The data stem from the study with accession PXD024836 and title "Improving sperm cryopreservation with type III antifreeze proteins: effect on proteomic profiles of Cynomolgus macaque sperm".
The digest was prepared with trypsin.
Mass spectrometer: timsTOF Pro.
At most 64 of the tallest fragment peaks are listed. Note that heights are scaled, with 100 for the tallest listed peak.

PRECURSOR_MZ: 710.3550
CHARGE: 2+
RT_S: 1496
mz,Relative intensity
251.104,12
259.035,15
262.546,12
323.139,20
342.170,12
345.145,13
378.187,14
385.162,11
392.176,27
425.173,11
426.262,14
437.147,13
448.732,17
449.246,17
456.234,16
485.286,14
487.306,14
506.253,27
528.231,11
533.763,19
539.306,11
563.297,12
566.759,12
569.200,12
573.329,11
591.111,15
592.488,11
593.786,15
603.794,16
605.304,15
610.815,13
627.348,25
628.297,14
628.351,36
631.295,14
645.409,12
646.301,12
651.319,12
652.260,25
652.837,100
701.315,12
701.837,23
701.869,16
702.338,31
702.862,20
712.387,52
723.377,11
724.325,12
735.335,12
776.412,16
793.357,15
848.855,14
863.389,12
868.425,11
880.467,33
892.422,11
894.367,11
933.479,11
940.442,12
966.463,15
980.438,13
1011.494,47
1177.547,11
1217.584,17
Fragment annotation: 627.35 y5 | 449.25 y7++ | 652.84 y10++ | 392.18 b3 | 793.36 b6 | 566.76 b9++ | 880.47 y7-NH3 | 1011.49 y8-NH3 | 506.25 y8-NH3++ | 251.10 a2 | 701.84 prec-NH3++ | 702.34 prec-NH3++ 13C
Possible identities:
#1 DYLMNRPQNLR (99%)
Molecular formula: C60H98N20O18S; Calculated monoisotopic mass: 1418.7089 Da; Share of listed intensity explained: 33%; Backbone bonds with an ion: 5 of 10; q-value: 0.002; Precursor neutral mass: 1418.695 Da